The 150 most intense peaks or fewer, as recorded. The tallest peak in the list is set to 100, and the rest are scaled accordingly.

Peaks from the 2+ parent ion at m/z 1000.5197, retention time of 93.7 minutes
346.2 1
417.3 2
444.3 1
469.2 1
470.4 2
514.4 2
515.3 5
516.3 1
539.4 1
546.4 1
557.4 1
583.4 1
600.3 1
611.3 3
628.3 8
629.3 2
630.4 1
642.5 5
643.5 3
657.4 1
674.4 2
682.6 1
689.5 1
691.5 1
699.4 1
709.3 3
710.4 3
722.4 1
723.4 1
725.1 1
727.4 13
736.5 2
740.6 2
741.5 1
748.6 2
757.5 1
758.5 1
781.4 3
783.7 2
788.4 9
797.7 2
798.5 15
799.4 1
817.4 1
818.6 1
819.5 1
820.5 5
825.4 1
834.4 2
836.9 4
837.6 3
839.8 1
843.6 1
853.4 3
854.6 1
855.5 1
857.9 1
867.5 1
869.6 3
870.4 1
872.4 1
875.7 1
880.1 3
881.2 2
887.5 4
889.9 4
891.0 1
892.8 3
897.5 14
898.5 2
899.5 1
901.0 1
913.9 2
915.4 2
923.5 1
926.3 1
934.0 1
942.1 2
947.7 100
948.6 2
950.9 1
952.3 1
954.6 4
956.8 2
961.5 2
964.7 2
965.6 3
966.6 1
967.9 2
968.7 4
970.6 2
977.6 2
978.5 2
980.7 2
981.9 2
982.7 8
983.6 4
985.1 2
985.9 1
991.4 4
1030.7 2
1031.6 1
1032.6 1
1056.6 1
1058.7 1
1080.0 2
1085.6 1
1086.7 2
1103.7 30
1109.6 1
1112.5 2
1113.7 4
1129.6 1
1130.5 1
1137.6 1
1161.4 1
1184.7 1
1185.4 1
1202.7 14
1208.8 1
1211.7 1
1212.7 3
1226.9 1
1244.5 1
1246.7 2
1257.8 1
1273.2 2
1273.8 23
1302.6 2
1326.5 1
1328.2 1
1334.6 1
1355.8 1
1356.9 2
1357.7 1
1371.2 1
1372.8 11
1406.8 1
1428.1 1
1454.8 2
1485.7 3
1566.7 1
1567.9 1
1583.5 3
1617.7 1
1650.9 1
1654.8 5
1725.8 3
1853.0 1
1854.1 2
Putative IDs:
1. [Carbamidomethyl]-LSGAEIVAVTDVNQEAAQK: 85%
Theoretical neutral mass: 1999.0222 Da
Precursor mass error: +1.3 ppm
Residues the ladder does not order: L1-E5, T10-D11, N13-A16, A17-Q18
Matched peaks: 788.4 (y7); 887.5 (y8 +V); 1103.7 (y10 +TD); 1202.7 (y11 +V); 1273.8 (y12 +A); 1372.8 (y13 +V); 1485.7 (y14 +I); 515.3 (b5); 628.3 (b6 +I); 727.4 (b7 +V); 798.5 (b8 +A); 897.5 (b9 +V); 1113.7 (b11 +TD); 1212.7 (b12 +V); 1654.8 (b16); 1854.1 (b18 +AQ); 611.3 (b6-NH3); 709.3 (b7-H2O); 710.4 (b7-NH3); 970.6 (a10); 516.3 (b5 iso1); 629.3 (b6 iso1); 799.4 (b8 iso1); 898.5 (b9 iso1)

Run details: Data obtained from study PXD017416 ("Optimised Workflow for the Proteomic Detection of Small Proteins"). The sample was obtained from Bacillus subtilis subsp. subtilis str. 168. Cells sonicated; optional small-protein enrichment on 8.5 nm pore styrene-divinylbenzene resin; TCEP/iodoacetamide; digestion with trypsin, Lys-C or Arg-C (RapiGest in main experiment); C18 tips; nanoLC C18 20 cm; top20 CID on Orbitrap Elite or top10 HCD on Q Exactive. Recorded for this sample: strain: 168 trp+; material: cells; extract: trypsin digest; method: LTQ Orbitrap Elite, CID. Proteins were subjected to digestion with trypsin. Ions fragmented via CID. Fragment masses are of low resolution, good to about 0.5 m/z.